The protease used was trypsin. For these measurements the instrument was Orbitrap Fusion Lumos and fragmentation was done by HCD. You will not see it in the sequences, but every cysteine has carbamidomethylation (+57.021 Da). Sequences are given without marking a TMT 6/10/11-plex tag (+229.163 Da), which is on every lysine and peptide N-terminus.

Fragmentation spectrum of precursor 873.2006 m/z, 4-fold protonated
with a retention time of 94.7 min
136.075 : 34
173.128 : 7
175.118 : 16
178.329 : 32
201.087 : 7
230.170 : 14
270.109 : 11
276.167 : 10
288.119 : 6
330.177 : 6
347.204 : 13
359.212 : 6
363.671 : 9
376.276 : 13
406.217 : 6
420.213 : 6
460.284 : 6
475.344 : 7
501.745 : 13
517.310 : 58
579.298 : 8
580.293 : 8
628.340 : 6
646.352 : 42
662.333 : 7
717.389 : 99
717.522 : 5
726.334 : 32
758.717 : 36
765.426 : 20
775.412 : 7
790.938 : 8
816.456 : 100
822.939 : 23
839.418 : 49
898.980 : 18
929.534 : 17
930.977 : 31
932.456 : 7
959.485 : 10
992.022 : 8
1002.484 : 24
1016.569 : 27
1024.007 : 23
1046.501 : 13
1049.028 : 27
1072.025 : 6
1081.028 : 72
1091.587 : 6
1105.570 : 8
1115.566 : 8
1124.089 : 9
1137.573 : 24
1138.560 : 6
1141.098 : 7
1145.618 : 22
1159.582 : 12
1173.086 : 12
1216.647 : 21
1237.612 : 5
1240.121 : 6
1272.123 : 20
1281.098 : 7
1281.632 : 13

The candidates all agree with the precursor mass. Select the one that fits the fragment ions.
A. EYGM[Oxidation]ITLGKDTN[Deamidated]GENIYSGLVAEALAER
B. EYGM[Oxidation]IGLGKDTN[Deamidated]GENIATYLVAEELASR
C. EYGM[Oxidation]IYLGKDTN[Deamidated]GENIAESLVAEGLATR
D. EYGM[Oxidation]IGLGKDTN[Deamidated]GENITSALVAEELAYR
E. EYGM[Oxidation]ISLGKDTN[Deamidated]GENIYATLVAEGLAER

Option C. Matched b and y fragment ions: 5 for A, 6 for B, 27 for C, 6 for D and 5 for E.

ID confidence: 95%
Peaks accounted for: 136.075 imm. Y | 175.118 y1 | 201.087 internal-AE | 230.170 cleaved tag | 270.109 internal-AES-H2O | 276.167 y2 | 288.119 internal-AES | 330.177 y3-NH3 | 347.204 y3 | 359.212 b1 | 460.284 y4 | 517.310 y5 | 579.298 b3 | 628.340 y6-H2O | 646.352 y6 | 662.333 b4-CH4SO | 717.389 y7 | 726.334 b4 | 765.426 b9^2+ | 816.456 y8 | 822.939 b10^2+ | 839.418 b5 | 929.534 y9 | 930.977 b12^2+ | 959.485 b13^2+ | 1002.484 b6 | 1016.569 y10 | 1024.007 b14^2+ | 1072.025 b15-H2O^2+ | 1081.028 b15^2+ | 1115.566 b7 | 1137.573 b16^2+ | 1145.618 y11 | 1173.086 b17^2+ | 1216.647 y12 | 1237.612 b18^2+ | 1272.123 b19-H2O^2+